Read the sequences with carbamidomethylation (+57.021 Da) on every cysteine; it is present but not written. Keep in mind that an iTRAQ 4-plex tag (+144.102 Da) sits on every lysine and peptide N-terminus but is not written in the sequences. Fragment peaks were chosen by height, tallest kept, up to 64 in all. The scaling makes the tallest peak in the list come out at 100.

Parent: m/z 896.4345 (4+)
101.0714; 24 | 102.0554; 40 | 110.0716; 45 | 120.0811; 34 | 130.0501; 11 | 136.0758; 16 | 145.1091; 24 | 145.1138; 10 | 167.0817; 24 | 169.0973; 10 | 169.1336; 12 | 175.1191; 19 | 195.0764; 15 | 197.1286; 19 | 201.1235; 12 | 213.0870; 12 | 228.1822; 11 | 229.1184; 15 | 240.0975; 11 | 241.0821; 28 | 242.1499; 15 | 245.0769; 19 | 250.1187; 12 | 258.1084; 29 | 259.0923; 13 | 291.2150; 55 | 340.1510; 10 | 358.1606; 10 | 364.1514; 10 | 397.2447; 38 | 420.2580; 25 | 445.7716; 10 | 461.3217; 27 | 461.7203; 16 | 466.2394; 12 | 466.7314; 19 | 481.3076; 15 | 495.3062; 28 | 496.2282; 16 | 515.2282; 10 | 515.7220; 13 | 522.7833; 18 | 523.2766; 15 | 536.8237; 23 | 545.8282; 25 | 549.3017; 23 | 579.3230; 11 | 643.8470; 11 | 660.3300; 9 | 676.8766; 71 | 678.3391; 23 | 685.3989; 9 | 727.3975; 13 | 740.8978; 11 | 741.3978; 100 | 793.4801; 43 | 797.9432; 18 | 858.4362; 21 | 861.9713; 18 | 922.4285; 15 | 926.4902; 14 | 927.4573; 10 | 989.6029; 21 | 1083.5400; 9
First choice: FKTQPVTFDEIQEVEEEGVS(+79.97)PM(+15.99)EEEK (0.90)
Modified residues: phosphorylation on S20 and oxidation on M22
Chemical formula: C145[13C]9H241N33[15N]3O57PS
Theoretical neutral mass: 3581.6738 Da
Cleavages seen: 14 of 25
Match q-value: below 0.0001
Fragment assignments:
y1	291.22
y2	420.26
y3	549.30
y4	678.34
y6	922.43
y6(2+)	461.72
b4	793.48
b4(2+)	397.24
b5(2+)	445.77
b6	989.60
b6(2+)	495.31
b7(2+)	545.83
b9(2+)	676.88
b10(2+)	741.40
b11(2+)	797.94
b12(2+)	861.97
b13(2+)	926.49
y4-H2O	660.33
y6-CH4SO	858.44
y7-H3PO4(2+)	496.23
b7-H2O(2+)	536.82
internal-PV-CO	169.13
internal-PV	197.13
internal-VT	201.12
internal-EV	229.12
internal-QE-H2O	240.10
internal-EE-H2O	241.08
internal-IQ	242.15
internal-DE	245.08
internal-QE	258.11
internal-EE	259.09
internal-DEI-H2O	340.15
internal-DEI	358.16
internal-TFD	364.15
immonium Q	101.07
immonium E	102.06
immonium F	120.08
tag ion	145.11

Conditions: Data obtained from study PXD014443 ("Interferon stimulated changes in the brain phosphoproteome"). Species sampled: Mus musculus. Recorded for this sample: material: primary astrocytes; extract: singly phosphorylated peptides; fraction: 2. Protein digestion was performed with trypsin. Spectra from Q Exactive.